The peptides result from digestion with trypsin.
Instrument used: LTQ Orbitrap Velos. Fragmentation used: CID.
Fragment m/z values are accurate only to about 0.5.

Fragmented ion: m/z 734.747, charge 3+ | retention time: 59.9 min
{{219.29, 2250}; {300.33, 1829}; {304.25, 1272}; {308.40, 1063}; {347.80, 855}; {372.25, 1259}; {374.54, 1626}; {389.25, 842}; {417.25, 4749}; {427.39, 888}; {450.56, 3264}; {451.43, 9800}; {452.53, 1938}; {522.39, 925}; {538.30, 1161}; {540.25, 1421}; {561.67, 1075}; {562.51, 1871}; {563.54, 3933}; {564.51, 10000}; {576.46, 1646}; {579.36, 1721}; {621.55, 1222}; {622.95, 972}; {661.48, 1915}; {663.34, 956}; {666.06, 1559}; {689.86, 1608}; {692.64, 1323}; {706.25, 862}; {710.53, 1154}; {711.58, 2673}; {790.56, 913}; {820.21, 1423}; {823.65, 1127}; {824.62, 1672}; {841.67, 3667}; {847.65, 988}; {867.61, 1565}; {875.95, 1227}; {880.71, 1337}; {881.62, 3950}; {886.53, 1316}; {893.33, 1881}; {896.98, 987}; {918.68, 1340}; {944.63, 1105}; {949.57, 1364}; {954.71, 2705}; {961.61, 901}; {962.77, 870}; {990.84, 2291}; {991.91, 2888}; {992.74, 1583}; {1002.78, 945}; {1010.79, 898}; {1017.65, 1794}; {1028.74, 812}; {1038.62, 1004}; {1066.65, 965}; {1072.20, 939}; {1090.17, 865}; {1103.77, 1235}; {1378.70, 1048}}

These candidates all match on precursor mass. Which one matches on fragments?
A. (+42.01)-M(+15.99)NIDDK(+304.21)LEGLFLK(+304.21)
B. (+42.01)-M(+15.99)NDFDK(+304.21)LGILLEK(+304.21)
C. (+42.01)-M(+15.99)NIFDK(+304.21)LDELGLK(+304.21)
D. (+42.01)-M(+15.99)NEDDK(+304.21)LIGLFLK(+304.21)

A = (+42.01)-M(+15.99)NIDDK(+304.21)LEGLFLK(+304.21). Counting the matched b and y ions gives 15 for A, 3 for B, 7 for C and 11 for D.

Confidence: very high
Assigned peaks: 304.25 [b2], 389.25 [a3], 417.25 [b3], 451.43 [y1], 452.53 [y1 isotope], 540.25 [b6++], 562.51 [y7++], 564.51 [y2], 661.48 [b8++], 689.86 [b9++], 711.58 [y3], 820.21 [b11++], 824.62 [y4], 867.61 [b12-H2O++], 881.62 [y5], 1010.79 [y6], 1378.70 [b9]